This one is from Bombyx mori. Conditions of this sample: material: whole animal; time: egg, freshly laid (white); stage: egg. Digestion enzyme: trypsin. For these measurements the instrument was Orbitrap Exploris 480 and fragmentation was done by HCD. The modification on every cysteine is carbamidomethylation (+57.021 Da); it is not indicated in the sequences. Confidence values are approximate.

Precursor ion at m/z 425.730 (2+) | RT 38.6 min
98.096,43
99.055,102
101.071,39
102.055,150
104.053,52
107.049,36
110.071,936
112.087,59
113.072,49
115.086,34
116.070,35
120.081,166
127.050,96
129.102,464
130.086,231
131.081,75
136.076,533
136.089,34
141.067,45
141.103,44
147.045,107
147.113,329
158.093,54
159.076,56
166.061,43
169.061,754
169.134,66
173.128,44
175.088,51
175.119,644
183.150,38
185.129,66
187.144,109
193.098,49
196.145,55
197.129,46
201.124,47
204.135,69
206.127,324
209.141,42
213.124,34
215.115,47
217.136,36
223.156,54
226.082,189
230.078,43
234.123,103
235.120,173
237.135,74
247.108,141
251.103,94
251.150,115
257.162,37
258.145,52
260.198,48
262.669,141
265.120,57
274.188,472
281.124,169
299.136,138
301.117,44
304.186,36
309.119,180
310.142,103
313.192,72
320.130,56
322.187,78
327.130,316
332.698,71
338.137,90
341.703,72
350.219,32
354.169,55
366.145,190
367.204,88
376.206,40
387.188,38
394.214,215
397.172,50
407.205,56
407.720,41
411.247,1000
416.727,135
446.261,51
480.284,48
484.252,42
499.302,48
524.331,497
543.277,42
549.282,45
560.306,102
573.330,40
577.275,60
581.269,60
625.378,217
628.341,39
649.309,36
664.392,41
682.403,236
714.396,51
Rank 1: AN[-17.0265]GTLHVR
Match confidence: 0.75
Other contenders: none of these, probability 0.25
Annotated peaks: imm(H) = 110.07; imm(R-17) = 112.09; internal GT-28 = 131.08; a2 = 141.07; y1-17 = 158.09; internal GT = 159.08; b2 = 169.06; y1 = 175.12; internal HV-28 = 209.14; internal LH-28 = 223.16; b3 = 226.08; internal HV = 237.14; internal LH = 251.15; y2-17 = 257.16; y4(2+) = 262.67; y2 = 274.19; a4 = 299.14; y5-18(2+) = 304.19; b4-18 = 309.12; y5(2+) = 313.19; b4 = 327.13; y6-18(2+) = 332.70; y6(2+) = 341.70; internal LHV = 350.22; y3 = 411.25; precursor-18(2+) = 416.73; y4 = 524.33; a6 = 549.28; b6 = 577.28; y5 = 625.38; y6-18 = 664.39; y6 = 682.40